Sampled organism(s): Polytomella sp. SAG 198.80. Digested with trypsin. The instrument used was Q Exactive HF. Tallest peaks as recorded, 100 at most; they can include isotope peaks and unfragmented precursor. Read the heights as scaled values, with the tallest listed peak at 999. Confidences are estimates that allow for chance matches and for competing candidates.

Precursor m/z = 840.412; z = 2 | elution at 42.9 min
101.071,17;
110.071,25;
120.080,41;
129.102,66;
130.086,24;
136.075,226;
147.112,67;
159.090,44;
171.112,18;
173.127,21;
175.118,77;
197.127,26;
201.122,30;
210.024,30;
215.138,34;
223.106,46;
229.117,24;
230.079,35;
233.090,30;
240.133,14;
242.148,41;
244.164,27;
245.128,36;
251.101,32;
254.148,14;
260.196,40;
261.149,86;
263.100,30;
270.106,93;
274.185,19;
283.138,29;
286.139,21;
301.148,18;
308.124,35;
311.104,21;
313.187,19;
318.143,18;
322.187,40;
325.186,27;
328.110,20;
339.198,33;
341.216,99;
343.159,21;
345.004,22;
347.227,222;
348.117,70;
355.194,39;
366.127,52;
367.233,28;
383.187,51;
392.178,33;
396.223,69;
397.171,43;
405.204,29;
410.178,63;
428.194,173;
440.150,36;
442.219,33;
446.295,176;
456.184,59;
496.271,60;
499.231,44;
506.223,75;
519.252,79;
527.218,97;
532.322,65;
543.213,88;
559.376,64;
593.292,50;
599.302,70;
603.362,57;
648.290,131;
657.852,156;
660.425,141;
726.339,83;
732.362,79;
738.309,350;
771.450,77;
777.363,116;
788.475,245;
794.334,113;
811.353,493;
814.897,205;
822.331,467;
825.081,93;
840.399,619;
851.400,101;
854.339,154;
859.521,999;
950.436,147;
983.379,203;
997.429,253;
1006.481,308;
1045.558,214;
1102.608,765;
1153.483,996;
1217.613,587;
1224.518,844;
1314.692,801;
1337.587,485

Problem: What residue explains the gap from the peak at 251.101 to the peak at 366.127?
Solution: Between the peaks lies a gap of 115.026, matching aspartate (D), for which the residue mass is 115.027.

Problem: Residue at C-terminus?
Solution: The residue is lysine (K).

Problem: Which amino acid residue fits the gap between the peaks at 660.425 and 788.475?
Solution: Delta = 128.050; match: glutamine (Q) (residue mass 128.059).

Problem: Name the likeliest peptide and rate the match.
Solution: YSDPDGWAQTIVSIK (confident, 99%)

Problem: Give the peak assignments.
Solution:
mz,ion
147.112,y(1)
260.196,y(2)
347.227,y(3)
446.295,y(4)
559.376,y(5)
660.425,y(6)
788.475,y(7)
859.521,y(8)
1102.608,y(10)
1314.692,y(12)
657.852,y(12)++
251.101,b(2)
366.127,b(3)
129.102,y(1)-H2O
130.086,y(1)-NH3
771.450,y(7)-NH3
233.090,b(2)-H2O
348.117,b(3)-H2O
223.106,a(2)
270.106,internal-PDG
283.138,internal-AQT-H2O
301.148,internal-AQT
328.110,internal-DPD
456.184,internal-PDGW
527.218,internal-PDGWA
101.071,immonium Q
136.075,immonium Y
159.090,immonium W

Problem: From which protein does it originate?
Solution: Uncharacterized protein (PPAR00522_LOCUS18889, A0A7S0VPD8, Polytomella parva), residues 529 to 543.

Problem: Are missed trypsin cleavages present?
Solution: None.

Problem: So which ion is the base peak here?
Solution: The annotation at m/z 859.521 is y(8), which stands for the last 8 residues (AQTIVSIK), charge 1+.

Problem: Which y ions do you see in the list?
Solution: y1, y2, y3, y4, y5, y6, y7, y8, y10 and y12.